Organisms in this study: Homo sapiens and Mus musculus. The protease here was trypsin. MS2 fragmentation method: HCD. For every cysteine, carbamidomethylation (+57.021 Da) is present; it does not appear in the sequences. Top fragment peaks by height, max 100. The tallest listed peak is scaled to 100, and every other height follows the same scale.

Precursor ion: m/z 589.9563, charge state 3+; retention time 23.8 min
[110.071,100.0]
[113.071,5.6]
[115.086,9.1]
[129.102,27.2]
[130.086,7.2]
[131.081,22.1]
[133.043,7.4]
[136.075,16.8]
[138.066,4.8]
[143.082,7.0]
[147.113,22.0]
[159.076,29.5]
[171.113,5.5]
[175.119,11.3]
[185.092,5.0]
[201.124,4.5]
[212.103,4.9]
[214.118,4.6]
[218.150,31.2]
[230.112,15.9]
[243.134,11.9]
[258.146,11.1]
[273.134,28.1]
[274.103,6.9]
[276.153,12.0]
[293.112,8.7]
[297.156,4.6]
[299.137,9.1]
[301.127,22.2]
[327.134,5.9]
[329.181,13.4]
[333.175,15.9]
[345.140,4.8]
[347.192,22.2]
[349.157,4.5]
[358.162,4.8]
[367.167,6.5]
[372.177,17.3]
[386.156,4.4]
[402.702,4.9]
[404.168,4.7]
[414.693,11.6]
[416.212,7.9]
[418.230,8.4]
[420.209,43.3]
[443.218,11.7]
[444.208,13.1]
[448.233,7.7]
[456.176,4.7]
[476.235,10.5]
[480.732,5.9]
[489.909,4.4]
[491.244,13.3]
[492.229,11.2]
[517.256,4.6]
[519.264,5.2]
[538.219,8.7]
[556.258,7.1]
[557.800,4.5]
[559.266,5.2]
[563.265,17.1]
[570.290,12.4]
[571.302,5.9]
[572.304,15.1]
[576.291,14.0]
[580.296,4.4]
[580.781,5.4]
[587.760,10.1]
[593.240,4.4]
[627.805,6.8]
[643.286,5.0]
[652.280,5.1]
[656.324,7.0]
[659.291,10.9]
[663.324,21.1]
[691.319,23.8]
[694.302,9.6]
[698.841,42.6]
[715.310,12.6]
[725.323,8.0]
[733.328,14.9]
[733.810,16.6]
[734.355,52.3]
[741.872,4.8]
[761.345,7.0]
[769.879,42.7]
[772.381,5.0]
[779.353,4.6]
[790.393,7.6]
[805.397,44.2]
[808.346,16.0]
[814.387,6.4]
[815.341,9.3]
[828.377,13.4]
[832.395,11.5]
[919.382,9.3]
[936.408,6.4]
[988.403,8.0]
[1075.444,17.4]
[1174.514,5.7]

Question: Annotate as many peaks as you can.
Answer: 175.119 [y1+]; 570.290 [y9++]; 627.805 [y10++]; 663.324 [y11++]; 698.841 [y12++]; 734.355 [y13++]; 769.879 [y14++]; 805.397 [y15++]; 159.076 [b2+]; 230.112 [b3+]; 832.395 [y16-NH3++]; 212.103 [b3-H2O+]; 725.323 [b9-H2O+]; 131.081 [a2+]; 214.118 [int(AAA)]; 110.071 [immonium H]

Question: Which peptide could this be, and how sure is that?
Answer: SAAAAAADNERSHLMPR
Est. probability: 99%
Probable second peptide in the scan: EHHLSEVQNMASEEK/3 at m/z 589.93, with 147.113 [y1+]; 276.153 [y2+]; 404.168 [b3+]; 492.229 [y4+]; 563.265 [y5+]; 694.302 [y6+]; 733.328 [b6+]; 808.346 [y7+]; 936.408 [y8+]